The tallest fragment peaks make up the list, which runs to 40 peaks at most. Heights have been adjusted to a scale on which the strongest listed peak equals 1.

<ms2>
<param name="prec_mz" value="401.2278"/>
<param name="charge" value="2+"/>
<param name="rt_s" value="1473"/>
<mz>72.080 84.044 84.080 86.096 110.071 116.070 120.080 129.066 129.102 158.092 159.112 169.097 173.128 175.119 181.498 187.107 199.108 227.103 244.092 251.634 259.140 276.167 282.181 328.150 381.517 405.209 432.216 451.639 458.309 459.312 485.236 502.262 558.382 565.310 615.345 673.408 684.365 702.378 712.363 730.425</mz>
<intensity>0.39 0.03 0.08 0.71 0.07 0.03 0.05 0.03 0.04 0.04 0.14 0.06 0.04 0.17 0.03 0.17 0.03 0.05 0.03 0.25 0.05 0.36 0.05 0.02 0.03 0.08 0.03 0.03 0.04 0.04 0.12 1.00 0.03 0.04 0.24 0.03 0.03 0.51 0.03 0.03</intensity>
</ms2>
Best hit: VSLPETR - firm, 99%
Chemical formula: C34H60N10O12
Monoisotopic mass: 800.4392 Da
Precursor mass error: +2.3 ppm
Intensity explained: 86%
Cleavages seen: 6 of 6
Source protein: DnaK family protein (TGME49_226830, S8F106)
Location: 733-739
Measured neutral mass: 800.441 Da
Interpreted peaks: 72.080 -> imm V; 84.044 -> imm E-H2O; 86.096 -> imm L/I; 158.092 -> y(1)-NH3+; 159.112 -> a(2)+; 169.097 -> b(2)-H2O+; 175.119 -> y(1)+; 187.107 -> b(2)+; 199.108 -> int PE-CO; 227.103 -> int PE; 251.634 -> y(4)++; 259.140 -> y(2)-NH3+; 276.167 -> y(2)+; 282.181 -> b(3)-H2O+; 328.150 -> int PET; 405.209 -> y(3)+; 485.236 -> y(4)-NH3+; 502.262 -> y(4)+; 615.345 -> y(5)+; 684.365 -> y(6)-H2O+; 702.378 -> y(6)+

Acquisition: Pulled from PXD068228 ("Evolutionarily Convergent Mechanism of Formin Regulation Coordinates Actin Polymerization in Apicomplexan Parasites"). Sample organism: Toxoplasma gondii ME49. Bead-bound proteins boiled in reducing buffer, partly separated on 12% Bis-Tris gel, Coomassie-stained, excised, reduced, alkylated, trypsin-digested in gel; 2 h C18 nanoLC on Orbitrap Eclipse, data-dependent HCD MS2. Digestion protease: trypsin. Acquired on Orbitrap Eclipse.